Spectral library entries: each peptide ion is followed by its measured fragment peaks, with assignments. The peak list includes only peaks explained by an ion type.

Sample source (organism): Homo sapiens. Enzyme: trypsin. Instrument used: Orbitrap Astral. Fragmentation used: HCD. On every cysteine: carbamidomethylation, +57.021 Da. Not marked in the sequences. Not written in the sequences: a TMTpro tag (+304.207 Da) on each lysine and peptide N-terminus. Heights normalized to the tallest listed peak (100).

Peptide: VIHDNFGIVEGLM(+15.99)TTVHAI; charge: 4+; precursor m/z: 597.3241
110.071 27 immonium H
120.081 23 immonium F
209.103 6 int(HA)
229.119 7 int(VE)
338.182 6 int(TVH)
340.197 13 y3
385.231 10 b4 2+
404.283 11 b1
442.249 24 b5 2+
506.777 5 b6-H2O 2+
515.785 32 b6 2+
517.364 11 b2
535.289 6 b7-H2O 2+
535.784 9 b7-NH3 2+
544.294 100 b7 2+
592.326 5 b8-NH3 2+
592.822 7 precursor-H2O 4+
600.834 16 b8 2+
641.364 14 y6
650.369 17 b9 2+
654.424 9 b3
714.893 6 b10 2+
724.395 9 y7-CH4SO
728.715 7 b17 3+
734.397 6 b11-H2O 2+
743.404 17 b11 2+
743.905 17 b11 2+ iso1
788.395 11 y7
Estimated confidence: near certain